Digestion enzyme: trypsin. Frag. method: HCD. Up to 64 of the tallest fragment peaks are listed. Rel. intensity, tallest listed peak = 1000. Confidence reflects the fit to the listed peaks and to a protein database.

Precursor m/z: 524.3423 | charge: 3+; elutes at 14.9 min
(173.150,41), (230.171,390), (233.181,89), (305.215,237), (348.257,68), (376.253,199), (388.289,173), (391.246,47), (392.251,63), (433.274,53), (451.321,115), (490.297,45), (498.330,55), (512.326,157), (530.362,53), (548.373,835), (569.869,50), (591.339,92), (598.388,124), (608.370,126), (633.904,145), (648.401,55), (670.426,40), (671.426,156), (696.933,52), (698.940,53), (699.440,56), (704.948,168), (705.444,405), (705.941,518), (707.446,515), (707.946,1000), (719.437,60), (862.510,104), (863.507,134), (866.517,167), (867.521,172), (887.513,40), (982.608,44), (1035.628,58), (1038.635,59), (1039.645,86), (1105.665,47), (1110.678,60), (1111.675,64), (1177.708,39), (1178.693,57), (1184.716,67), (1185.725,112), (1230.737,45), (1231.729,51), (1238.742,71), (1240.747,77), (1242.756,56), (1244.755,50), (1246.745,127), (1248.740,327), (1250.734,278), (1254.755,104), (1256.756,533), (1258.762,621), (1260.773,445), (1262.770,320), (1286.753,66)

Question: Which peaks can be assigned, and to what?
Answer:
305.215 intact tag
348.257 a1
376.253 b1
433.274 b2
451.321 y1
490.297 b3
512.326 b5^2
530.362 y2-H2O
548.373 y2
591.339 b4
598.388 y6^2

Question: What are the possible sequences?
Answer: (+304.21)-AGGTK(+304.21)PK(+304.21)
Chance of being right: 0.99

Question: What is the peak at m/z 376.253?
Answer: The peak at m/z 376.253 is the ion b1, which here means the first residue (A), charge 1+.

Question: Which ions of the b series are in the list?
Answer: b1, b2, b3, b4 and b5.